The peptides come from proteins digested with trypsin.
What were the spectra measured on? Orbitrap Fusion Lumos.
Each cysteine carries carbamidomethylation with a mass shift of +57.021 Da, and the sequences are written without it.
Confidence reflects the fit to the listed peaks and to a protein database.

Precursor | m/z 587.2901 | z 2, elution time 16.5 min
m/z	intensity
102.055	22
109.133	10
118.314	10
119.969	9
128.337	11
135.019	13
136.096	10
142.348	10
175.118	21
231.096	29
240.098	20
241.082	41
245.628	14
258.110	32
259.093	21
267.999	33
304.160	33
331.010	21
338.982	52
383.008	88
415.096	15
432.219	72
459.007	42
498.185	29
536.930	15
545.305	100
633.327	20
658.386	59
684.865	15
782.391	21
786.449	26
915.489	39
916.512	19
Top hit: EEEQLLQER [0.99]
Calculated mass: 1172.5673 Da
Error: -1.4 ppm
Share of listed intensity explained: 56%
Bonds covered: 7 of 8
Residues the ladder does not order: none
Annotation: 102.06 (a1); 175.12 (y1); 231.10 (a2); 240.10 (internal EQ-H2O); 241.08 (b2-H2O); 258.11 (internal EQ); 259.09 (b2); 304.16 (y2); 432.22 (y3); 498.19 (b4-H2O); 545.31 (y4); 658.39 (y5); 786.45 (y6); 915.49 (y7)